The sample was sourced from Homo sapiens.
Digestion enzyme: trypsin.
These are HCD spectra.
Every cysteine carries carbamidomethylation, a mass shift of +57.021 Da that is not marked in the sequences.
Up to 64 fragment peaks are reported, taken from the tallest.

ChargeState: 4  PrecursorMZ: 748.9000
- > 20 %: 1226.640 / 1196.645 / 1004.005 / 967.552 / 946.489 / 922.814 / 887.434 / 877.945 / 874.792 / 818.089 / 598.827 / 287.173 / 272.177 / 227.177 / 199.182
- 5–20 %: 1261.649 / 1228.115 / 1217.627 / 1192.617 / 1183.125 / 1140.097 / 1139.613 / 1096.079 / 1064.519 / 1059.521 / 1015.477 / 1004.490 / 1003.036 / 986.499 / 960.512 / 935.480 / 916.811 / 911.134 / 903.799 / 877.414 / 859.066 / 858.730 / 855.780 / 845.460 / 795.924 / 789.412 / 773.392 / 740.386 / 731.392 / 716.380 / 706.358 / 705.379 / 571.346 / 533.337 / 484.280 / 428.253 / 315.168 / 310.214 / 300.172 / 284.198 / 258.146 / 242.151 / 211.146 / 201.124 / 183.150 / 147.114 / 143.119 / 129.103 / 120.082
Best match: ILGSGISSSSVLHGMVFKKETEGDVTSVK (prob. 0.99)
Bond coverage: 18 of 28 | From protein: T-complex protein 1 subunit theta (CCT8, P50990) | Residues the ladder does not order: S10-V11, G14-K18, T21-E22, G23-D24, V25-V28
Fragment assignments:
  199.182 a2
  922.814 y27(3+)
  227.177 b2
  1226.640 y23(2+)
  818.089 y23(3+)
  877.945 y16(2+)
  874.792 y25(3+)
  946.489 y17(2+)
  960.512 y28(3+)
  120.082 Imm-F
  129.103 y1-18
  903.799 y26(3+)
  1003.036 y18(2+)
  1139.613 y21(2+)
  1064.519 y10
  147.114 y1
  1096.079 y20(2+)
  1183.125 y22(2+)
  315.168 int(LGSG)
  284.198 b3
  935.480 y9
  533.337 y5
  1192.617 y11
  855.780 y24(3+)
  1217.627 y23-18(2+)
  258.146 int(KE)
  428.253 b5
  201.124 int(IS)
  705.379 y7